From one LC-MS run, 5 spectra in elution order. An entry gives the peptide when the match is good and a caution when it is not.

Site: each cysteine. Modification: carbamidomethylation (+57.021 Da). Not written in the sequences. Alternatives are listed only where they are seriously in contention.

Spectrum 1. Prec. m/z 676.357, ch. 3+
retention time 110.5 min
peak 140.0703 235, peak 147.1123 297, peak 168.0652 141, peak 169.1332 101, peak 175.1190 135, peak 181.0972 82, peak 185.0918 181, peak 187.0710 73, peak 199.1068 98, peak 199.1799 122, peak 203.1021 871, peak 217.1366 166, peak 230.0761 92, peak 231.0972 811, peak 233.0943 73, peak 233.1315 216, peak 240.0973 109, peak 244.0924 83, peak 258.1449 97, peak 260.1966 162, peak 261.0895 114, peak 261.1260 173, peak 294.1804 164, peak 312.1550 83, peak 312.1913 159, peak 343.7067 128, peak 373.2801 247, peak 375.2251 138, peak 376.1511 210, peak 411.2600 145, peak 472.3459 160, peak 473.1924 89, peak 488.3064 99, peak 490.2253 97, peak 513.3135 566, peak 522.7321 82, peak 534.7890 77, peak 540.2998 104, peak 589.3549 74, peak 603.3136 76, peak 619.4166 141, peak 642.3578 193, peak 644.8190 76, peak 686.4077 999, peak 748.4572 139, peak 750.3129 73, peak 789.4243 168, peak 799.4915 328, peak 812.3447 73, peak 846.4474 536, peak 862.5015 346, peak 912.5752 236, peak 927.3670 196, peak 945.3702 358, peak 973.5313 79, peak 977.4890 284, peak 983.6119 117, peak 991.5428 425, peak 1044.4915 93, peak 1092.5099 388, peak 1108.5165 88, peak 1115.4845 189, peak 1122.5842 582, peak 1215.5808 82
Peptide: EQEKDEADVALLPTIVEK
Confidence in the match: 99%
Next best: nothing close
Precursor neutral mass: 2026.049 Da
Peaks accounted for:
peak 140.0703 235 n/a, peak 147.1123 297 y1, peak 168.0652 141 n/a, peak 169.1332 101 n/a, peak 175.1190 135 n/a, peak 181.0972 82 n/a, peak 185.0918 181 n/a, peak 187.0710 73 n/a, peak 199.1068 98 n/a, peak 199.1799 122 n/a, peak 203.1021 871 n/a, peak 217.1366 166 n/a, peak 230.0761 92 n/a, peak 231.0972 811 n/a, peak 233.0943 73 n/a, peak 233.1315 216 n/a, peak 240.0973 109 b2-H2O, peak 244.0924 83 n/a, peak 258.1449 97 y2-H2O, peak 260.1966 162 n/a, peak 261.0895 114 n/a, peak 261.1260 173 n/a, peak 294.1804 164 LPT-H2O internal, peak 312.1550 83 n/a, peak 312.1913 159 LPT internal, peak 343.7067 128 y6²⁺, peak 373.2801 247 n/a, peak 375.2251 138 y3, peak 376.1511 210 n/a, peak 411.2600 145 PTIV internal, peak 472.3459 160 n/a, peak 473.1924 89 b8²⁺, peak 488.3064 99 y4, peak 490.2253 97 n/a, peak 513.3135 566 n/a, peak 522.7321 82 b9²⁺, peak 534.7890 77 n/a, peak 540.2998 104 PTIVE internal, peak 589.3549 74 y5, peak 603.3136 76 n/a, peak 619.4166 141 n/a, peak 642.3578 193 n/a, peak 644.8190 76 n/a, peak 686.4077 999 y6, peak 748.4572 139 n/a, peak 750.3129 73 n/a, peak 789.4243 168 n/a, peak 799.4915 328 y7, peak 812.3447 73 b7-H2O, peak 846.4474 536 n/a, peak 862.5015 346 n/a, peak 912.5752 236 y8, peak 927.3670 196 b8-H2O, peak 945.3702 358 b8, peak 973.5313 79 n/a, peak 977.4890 284 n/a, peak 983.6119 117 y9, peak 991.5428 425 n/a, peak 1044.4915 93 n/a, peak 1092.5099 388 n/a, peak 1108.5165 88 n/a, peak 1115.4845 189 b10, peak 1122.5842 582 n/a, peak 1215.5808 82 n/a

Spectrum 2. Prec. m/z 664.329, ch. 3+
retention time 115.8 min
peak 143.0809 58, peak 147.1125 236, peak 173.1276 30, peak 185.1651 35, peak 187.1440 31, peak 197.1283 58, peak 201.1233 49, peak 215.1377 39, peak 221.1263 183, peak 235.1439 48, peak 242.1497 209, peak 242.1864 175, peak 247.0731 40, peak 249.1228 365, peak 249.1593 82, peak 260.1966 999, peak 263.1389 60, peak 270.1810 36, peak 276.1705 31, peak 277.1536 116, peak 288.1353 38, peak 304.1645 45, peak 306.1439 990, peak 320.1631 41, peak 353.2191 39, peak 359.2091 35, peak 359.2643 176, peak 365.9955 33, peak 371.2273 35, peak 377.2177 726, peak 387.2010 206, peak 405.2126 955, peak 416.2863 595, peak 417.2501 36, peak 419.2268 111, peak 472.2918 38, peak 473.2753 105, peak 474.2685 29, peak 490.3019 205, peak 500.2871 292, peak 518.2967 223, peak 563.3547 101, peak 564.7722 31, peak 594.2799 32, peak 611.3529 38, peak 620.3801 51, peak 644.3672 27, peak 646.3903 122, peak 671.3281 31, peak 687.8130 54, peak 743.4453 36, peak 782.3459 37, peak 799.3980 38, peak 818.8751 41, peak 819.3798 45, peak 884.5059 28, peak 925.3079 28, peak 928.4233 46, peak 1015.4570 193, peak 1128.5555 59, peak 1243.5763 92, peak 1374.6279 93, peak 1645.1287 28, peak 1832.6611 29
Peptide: AAVLYVMDLSEQCGHGLK
Confidence in the match: 99%
Next best: nothing close
Precursor neutral mass: 1989.965 Da
Peaks accounted for:
peak 143.0809 58 b2, peak 147.1125 236 y1, peak 173.1276 30 n/a, peak 185.1651 35 n/a, peak 187.1440 31 n/a, peak 197.1283 58 n/a, peak 201.1233 49 n/a, peak 215.1377 39 n/a, peak 221.1263 183 n/a, peak 235.1439 48 n/a, peak 242.1497 209 b3, peak 242.1864 175 y2-H2O, peak 247.0731 40 n/a, peak 249.1228 365 n/a, peak 249.1593 82 n/a, peak 260.1966 999 y2, peak 263.1389 60 n/a, peak 270.1810 36 n/a, peak 276.1705 31 n/a, peak 277.1536 116 n/a, peak 288.1353 38 n/a, peak 304.1645 45 n/a, peak 306.1439 990 n/a, peak 320.1631 41 n/a, peak 353.2191 39 n/a, peak 359.2091 35 n/a, peak 359.2643 176 n/a, peak 365.9955 33 n/a, peak 371.2273 35 n/a, peak 377.2177 726 n/a, peak 387.2010 206 n/a, peak 405.2126 955 n/a, peak 416.2863 595 n/a, peak 417.2501 36 n/a, peak 419.2268 111 n/a, peak 472.2918 38 n/a, peak 473.2753 105 n/a, peak 474.2685 29 n/a, peak 490.3019 205 a5, peak 500.2871 292 b5-H2O, peak 518.2967 223 b5, peak 563.3547 101 n/a, peak 564.7722 31 y10²⁺, peak 594.2799 32 n/a, peak 611.3529 38 n/a, peak 620.3801 51 n/a, peak 644.3672 27 n/a, peak 646.3903 122 n/a, peak 671.3281 31 y6, peak 687.8130 54 y12²⁺, peak 743.4453 36 n/a, peak 782.3459 37 y7-NH3, peak 799.3980 38 y7, peak 818.8751 41 y14²⁺, peak 819.3798 45 y14²⁺ 13C, peak 884.5059 28 n/a, peak 925.3079 28 n/a, peak 928.4233 46 y8, peak 1015.4570 193 y9, peak 1128.5555 59 y10, peak 1243.5763 92 y11, peak 1374.6279 93 y12, peak 1645.1287 28 n/a, peak 1832.6611 29 n/a

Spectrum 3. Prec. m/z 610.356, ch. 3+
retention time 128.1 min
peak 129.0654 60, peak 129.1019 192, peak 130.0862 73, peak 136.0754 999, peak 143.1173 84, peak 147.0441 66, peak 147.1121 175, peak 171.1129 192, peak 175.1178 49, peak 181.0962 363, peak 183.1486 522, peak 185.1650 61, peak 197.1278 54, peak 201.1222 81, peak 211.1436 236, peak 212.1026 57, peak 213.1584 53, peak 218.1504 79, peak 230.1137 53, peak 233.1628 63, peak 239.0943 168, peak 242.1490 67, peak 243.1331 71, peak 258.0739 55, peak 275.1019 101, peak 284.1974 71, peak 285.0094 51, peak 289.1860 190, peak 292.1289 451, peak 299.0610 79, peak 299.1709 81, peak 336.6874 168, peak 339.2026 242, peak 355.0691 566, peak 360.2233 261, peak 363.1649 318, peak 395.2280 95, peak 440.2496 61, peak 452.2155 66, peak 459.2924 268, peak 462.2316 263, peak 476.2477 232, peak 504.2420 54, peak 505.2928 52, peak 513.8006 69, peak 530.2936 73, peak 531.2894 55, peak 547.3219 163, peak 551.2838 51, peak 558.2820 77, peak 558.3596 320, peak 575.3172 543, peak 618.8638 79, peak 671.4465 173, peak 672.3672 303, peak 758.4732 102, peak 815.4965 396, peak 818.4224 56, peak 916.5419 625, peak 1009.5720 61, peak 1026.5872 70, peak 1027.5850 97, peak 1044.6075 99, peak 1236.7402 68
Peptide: YQAVLPIQTGSIVVAAAK
Confidence in the match: 99%
Next best: nothing close
Precursor neutral mass: 1828.046 Da
Peaks accounted for:
peak 129.0654 60 n/a, peak 129.1019 192 y1-H2O, peak 130.0862 73 y1-NH3, peak 136.0754 999 immonium Y, peak 143.1173 84 AV-CO internal, peak 147.0441 66 n/a, peak 147.1121 175 y1, peak 171.1129 192 AV internal, peak 175.1178 49 n/a, peak 181.0962 363 n/a, peak 183.1486 522 LP-CO internal, peak 185.1650 61 VL-CO internal, peak 197.1278 54 n/a, peak 201.1222 81 y2-NH3, peak 211.1436 236 LP internal, peak 212.1026 57 QT-H2O internal, peak 213.1584 53 VL internal, peak 218.1504 79 y2, peak 230.1137 53 QT internal, peak 233.1628 63 n/a, peak 239.0943 168 n/a, peak 242.1490 67 IQ internal, peak 243.1331 71 n/a, peak 258.0739 55 n/a, peak 275.1019 101 b2-NH3, peak 284.1974 71 AVL internal, peak 285.0094 51 n/a, peak 289.1860 190 y3, peak 292.1289 451 b2, peak 299.0610 79 n/a, peak 299.1709 81 QAV internal, peak 336.6874 168 n/a, peak 339.2026 242 PIQ internal, peak 355.0691 566 n/a, peak 360.2233 261 y4, peak 363.1649 318 b3, peak 395.2280 95 n/a, peak 440.2496 61 PIQT internal, peak 452.2155 66 n/a, peak 459.2924 268 y5, peak 462.2316 263 b4, peak 476.2477 232 n/a, peak 504.2420 54 n/a, peak 505.2928 52 n/a, peak 513.8006 69 y11-H2O²⁺, peak 530.2936 73 n/a, peak 531.2894 55 n/a, peak 547.3219 163 a5, peak 551.2838 51 n/a, peak 558.2820 77 n/a, peak 558.3596 320 y6, peak 575.3172 543 b5, peak 618.8638 79 y13-H2O²⁺, peak 671.4465 173 y7, peak 672.3672 303 b6, peak 758.4732 102 y8, peak 815.4965 396 y9, peak 818.4224 56 n/a, peak 916.5419 625 y10, peak 1009.5720 61 n/a, peak 1026.5872 70 y11-H2O, peak 1027.5850 97 y11-NH3, peak 1044.6075 99 y11, peak 1236.7402 68 y13-H2O

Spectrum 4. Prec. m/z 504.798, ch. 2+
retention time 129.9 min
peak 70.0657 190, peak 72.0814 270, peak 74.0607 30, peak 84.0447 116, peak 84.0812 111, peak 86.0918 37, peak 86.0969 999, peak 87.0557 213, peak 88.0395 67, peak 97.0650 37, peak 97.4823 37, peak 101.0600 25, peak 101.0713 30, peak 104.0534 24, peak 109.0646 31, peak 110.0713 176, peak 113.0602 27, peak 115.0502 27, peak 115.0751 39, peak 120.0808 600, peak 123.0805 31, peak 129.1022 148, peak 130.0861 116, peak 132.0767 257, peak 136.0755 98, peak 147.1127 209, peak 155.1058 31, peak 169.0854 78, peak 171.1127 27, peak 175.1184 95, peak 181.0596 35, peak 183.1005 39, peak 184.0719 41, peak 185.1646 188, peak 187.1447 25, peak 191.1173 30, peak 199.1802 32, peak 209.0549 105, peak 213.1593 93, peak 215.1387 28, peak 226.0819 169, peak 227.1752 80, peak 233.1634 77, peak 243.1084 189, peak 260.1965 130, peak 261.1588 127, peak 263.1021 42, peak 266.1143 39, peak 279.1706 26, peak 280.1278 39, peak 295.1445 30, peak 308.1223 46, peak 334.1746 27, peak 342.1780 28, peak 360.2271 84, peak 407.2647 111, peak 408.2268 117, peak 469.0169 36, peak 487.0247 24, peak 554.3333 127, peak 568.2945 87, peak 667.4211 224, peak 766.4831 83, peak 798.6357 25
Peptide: NQVLFFLK
Confidence in the match: 99%
Next best: nothing close
Precursor neutral mass: 1007.581 Da
Peaks accounted for:
peak 70.0657 190 n/a, peak 72.0814 270 immonium V, peak 74.0607 30 n/a, peak 84.0447 116 immonium Q-NH3, peak 84.0812 111 immonium K-NH3, peak 86.0918 37 n/a, peak 86.0969 999 immonium L/I, peak 87.0557 213 a1, peak 88.0395 67 n/a, peak 97.0650 37 n/a, peak 97.4823 37 n/a, peak 101.0600 25 n/a, peak 101.0713 30 immonium Q, peak 104.0534 24 n/a, peak 109.0646 31 n/a, peak 110.0713 176 n/a, peak 113.0602 27 n/a, peak 115.0502 27 n/a, peak 115.0751 39 n/a, peak 120.0808 600 immonium F, peak 123.0805 31 n/a, peak 129.1022 148 y1-H2O, peak 130.0861 116 y1-NH3, peak 132.0767 257 n/a, peak 136.0755 98 n/a, peak 147.1127 209 y1, peak 155.1058 31 n/a, peak 169.0854 78 n/a, peak 171.1127 27 n/a, peak 175.1184 95 n/a, peak 181.0596 35 n/a, peak 183.1005 39 n/a, peak 184.0719 41 n/a, peak 185.1646 188 VL-CO internal, peak 187.1447 25 n/a, peak 191.1173 30 n/a, peak 199.1802 32 n/a, peak 209.0549 105 n/a, peak 213.1593 93 VL internal, peak 215.1387 28 n/a, peak 226.0819 169 b2-NH3, peak 227.1752 80 n/a, peak 233.1634 77 LF-CO internal, peak 243.1084 189 b2, peak 260.1965 130 y2, peak 261.1588 127 LF internal, peak 263.1021 42 n/a, peak 266.1143 39 n/a, peak 279.1706 26 n/a, peak 280.1278 39 n/a, peak 295.1445 30 FF internal, peak 308.1223 46 n/a, peak 334.1746 27 n/a, peak 342.1780 28 b3, peak 360.2271 84 VLF internal, peak 407.2647 111 y3, peak 408.2268 117 LFF internal, peak 469.0169 36 n/a, peak 487.0247 24 n/a, peak 554.3333 127 y4, peak 568.2945 87 n/a, peak 667.4211 224 y5, peak 766.4831 83 y6, peak 798.6357 25 n/a

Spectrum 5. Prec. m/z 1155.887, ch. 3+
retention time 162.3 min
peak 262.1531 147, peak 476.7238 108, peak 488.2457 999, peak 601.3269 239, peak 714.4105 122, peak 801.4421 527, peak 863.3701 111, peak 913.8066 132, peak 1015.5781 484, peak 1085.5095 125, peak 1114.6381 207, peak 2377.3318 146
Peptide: TEPSDEM[Oxidation]IEYESPEQLSEQLVTLSLLPESR
Confidence in the match: 60%
Next best: nothing close
Precursor neutral mass: 3464.639 Da
Peaks accounted for:
peak 262.1531 147 y2, peak 476.7238 108 n/a, peak 488.2457 999 y4, peak 601.3269 239 y5, peak 714.4105 122 y6, peak 801.4421 527 y7, peak 863.3701 111 n/a, peak 913.8066 132 n/a, peak 1015.5781 484 y9, peak 1085.5095 125 n/a, peak 1114.6381 207 y10, peak 2377.3318 146 n/a

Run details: Material from Mus musculus was analysed. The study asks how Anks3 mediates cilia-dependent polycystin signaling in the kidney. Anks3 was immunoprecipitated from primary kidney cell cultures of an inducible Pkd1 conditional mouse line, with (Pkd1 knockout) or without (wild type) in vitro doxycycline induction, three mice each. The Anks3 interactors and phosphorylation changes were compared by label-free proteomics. The sample: strain: Pkd1 flox/flox; Pax8rtTA; TetOCre; material: primary kidney cell culture; extract: anti-Anks3 immunoprecipitate, 75 kDa gel band. Proteolysis: trypsin. Instrument for these spectra: Q Exactive Plus.